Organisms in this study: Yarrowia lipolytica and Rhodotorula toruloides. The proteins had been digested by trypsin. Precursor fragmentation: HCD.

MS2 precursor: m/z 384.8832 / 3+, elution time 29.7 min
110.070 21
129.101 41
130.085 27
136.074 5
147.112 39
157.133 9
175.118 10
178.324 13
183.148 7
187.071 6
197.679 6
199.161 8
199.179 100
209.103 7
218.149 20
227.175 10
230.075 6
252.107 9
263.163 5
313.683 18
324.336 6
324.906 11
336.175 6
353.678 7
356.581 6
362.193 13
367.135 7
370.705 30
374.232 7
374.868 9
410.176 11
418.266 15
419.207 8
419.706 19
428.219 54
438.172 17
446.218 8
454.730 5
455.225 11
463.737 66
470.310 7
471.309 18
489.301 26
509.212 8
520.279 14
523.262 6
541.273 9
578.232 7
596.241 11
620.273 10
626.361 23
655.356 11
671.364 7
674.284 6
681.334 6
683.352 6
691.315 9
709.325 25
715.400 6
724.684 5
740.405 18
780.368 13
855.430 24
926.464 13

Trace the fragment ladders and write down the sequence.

The precursor appears at m/z 384.8832 with charge 3+; its neutral mass is 1151.628 Da.

y series, C-terminal end first, starting from the mass of water plus a proton (19.018):
y1 147.112: +128.094 = K
y2 218.149: +71.037 = A
y4 418.266: +200.117 = a gap, perhaps L/I + S, or T + V
y5 489.301: +71.035 = A
y6 626.361: +137.060 = H
y7 740.405: +114.044 = N
y8 855.430: +115.025 = D
y9 926.464: +71.034 = A
From the end of the y ladder to the whole peptide (MH+): 226.17 = tentatively L/I + L/I

From these steps alone: [226.17 Da]ADNHA[200.117 Da]AK.

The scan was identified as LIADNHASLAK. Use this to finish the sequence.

226.17: LI, 226.168 by calculation
200.117: SL, 200.116 by calculation
Its calculated mass is 1151.630 Da, and the precursor gives 1151.628.

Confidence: 99%
Matched peaks: 147.11 [y(1)+] | 218.15 [y(2)+] | 418.27 [y(4)+] | 489.30 [y(5)+] | 626.36 [y(6)+] | 313.68 [y(6)++] | 740.41 [y(7)+] | 370.71 [y(7)++] | 855.43 [y(8)+] | 428.22 [y(8)++] | 926.46 [y(9)+] | 463.74 [y(9)++] | 520.28 [y(10)++] | 227.18 [b(2)+] | 129.10 [y(1)-H2O+] | 130.09 [y(1)-NH3+] | 362.19 [y(7)-NH3++] | 419.71 [y(8)-NH3++] | 454.73 [y(9)-H2O++] | 455.23 [y(9)-NH3++] | 199.18 [a(2)+] | 187.07 [int(AD)] | 209.10 [int(HA)] | 230.08 [int(DN)] | 252.11 [int(NH)] | 367.14 [int(DNH)] | 410.18 [int(NHAS)] | 438.17 [int(ADNH)] | 110.07 [Imm-H]